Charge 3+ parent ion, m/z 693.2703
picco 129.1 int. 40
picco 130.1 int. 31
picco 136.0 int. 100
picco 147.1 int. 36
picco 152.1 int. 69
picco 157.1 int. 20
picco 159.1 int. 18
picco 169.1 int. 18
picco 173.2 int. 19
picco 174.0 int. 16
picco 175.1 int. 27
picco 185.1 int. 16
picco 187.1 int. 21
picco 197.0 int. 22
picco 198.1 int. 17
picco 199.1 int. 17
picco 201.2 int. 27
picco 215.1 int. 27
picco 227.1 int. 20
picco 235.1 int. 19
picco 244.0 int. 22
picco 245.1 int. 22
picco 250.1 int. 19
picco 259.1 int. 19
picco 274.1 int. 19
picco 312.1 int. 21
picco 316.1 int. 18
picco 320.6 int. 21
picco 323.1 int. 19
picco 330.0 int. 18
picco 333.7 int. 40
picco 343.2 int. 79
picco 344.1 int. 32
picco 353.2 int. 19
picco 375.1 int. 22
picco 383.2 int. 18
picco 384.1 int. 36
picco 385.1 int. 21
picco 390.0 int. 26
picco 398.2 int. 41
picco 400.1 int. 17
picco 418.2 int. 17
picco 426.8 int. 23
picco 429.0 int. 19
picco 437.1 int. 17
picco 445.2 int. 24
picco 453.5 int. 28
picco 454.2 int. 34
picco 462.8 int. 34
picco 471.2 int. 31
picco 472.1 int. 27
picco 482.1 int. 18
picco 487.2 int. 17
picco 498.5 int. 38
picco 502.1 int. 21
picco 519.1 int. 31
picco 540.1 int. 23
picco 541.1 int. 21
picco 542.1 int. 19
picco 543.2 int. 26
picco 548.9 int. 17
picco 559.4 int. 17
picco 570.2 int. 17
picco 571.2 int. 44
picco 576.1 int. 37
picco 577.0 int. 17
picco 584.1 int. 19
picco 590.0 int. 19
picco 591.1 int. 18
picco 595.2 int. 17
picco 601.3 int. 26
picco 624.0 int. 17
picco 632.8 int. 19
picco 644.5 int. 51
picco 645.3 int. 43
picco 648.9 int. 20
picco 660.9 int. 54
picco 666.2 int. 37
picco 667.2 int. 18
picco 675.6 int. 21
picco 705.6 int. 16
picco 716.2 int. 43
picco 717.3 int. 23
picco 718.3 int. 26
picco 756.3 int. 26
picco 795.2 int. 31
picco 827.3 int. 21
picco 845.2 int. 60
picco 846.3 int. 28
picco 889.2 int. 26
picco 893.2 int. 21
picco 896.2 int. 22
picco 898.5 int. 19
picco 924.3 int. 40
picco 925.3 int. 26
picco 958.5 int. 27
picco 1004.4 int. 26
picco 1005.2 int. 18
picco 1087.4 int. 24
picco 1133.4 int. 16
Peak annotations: 129.1 is y1-H2O | 147.1 is y1 | 201.2 is b2 | 343.2 is y3 | 471.2 is b5 | 601.3 is y5 | 632.8 is b12-H3PO4++ | 660.9 is prec-H3PO4+++ | 716.2 is y6 | 717.3 is y6 isotope | 845.2 is b8-NH3 or y7 | 958.5 is y8 | 1004.4 is y17++
Proposed peptide: AERGGS(ph)S(ph)GEELEDEEPVK
P(correct): 99%
Not ruled out: none close
PTMs: phosphorylation on S6 and phosphorylation on S7; Molecular formula: C77H126N22O41P2; Precursor mass error: -1.7 ppm; From protein: Hepatoma-derived growth factor-related protein 2 (Hdgfl2, Q3UMU9); Protein positions: 361-378; Protein's organism: Mus musculus; Precursor neutral mass: 2076.789 Da; Residues whose order the peaks leave open: R3-G5, S6-E10, L11-E12, P16-V17

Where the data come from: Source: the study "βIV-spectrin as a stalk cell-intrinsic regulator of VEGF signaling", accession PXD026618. This sample is of Mus musculus origin. Sample details: material: endothelial cells; extract: phosphopeptide enrichment, TiO2. Mass spectrometer: Orbitrap Fusion Lumos. Expect fragment mass errors of up to 0.5 m/z.